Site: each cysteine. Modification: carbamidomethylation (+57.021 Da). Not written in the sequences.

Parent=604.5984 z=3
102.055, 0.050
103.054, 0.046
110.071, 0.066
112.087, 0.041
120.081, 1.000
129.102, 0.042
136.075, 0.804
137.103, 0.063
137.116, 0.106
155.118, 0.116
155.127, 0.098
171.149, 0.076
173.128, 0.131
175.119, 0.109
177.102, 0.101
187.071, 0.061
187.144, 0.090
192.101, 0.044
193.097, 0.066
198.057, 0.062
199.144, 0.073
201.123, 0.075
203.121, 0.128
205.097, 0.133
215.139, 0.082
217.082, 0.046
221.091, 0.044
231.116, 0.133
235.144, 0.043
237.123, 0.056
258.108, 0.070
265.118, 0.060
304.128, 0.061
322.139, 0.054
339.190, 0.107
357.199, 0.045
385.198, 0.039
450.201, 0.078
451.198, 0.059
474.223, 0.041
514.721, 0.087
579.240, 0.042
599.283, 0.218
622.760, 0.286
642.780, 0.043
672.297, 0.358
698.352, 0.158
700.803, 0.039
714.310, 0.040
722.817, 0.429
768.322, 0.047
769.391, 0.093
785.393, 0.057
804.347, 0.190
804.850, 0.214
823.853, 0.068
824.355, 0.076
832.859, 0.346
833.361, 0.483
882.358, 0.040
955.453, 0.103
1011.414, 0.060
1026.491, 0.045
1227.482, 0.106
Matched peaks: 175.119 is y1 +R; 450.201 is y6 2+; 514.721 is y7 2+ +E; 579.240 is y8 2+ +E; 622.760 is y9 2+ +S; 672.297 is y10 2+ +V; 722.817 is y11 2+ +T; 804.347 is y12 2+ +Y; 832.859 is y13 2+ +G; 205.097 is b2 +FG; 474.223 is y3-NH3; 768.322 is y5-NH3; 1011.414 is y7-NH3; 1227.482 is y9-NH3; 714.310 is y11-NH3 2+; 823.853 is y13-H2O 2+; 451.198 is b4-H2O; 177.102 is a2; 173.128 is internal-TV-CO; 193.097 is internal-GY-CO; 201.123 is internal-TV; 217.082 is internal-SE; 221.091 is internal-GY; 237.123 is internal-YT-CO; 265.118 is internal-YT; 304.128 is internal-GYT-H2O; 322.139 is internal-GYT; 102.055 is Imm-E; 112.087 is Imm-R-NH3; 120.081 is Imm-F; 136.075 is Imm-Y; 804.850 is y12 2+ iso1; 824.355 is y13-H2O 2+ iso1; 833.361 is y13 2+ iso1
Top hit: FGYTVSEENYMCRR [secure]
Calculated mass: 1810.7767 Da; Backbone bonds with an ion: 9 of 13; Protein match: Glucosamine 6-phosphate N-acetyltransferase (GNPNAT1, Q96EK6); Residues: 168-181; Species: Homo sapiens; Residues whose order the peaks leave open: N9-R13

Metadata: The sample under study is from Homo sapiens. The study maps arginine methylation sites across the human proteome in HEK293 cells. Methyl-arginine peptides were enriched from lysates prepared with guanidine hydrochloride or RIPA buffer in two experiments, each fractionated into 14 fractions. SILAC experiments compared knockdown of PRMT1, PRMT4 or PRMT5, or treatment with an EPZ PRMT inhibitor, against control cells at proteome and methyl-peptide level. Recorded for this sample: strain: HEK293; material: cells; extract: total proteome; method: SILAC labelling; fraction: 03. Digestion of the proteins employed trypsin. Fragmentation was done with HCD.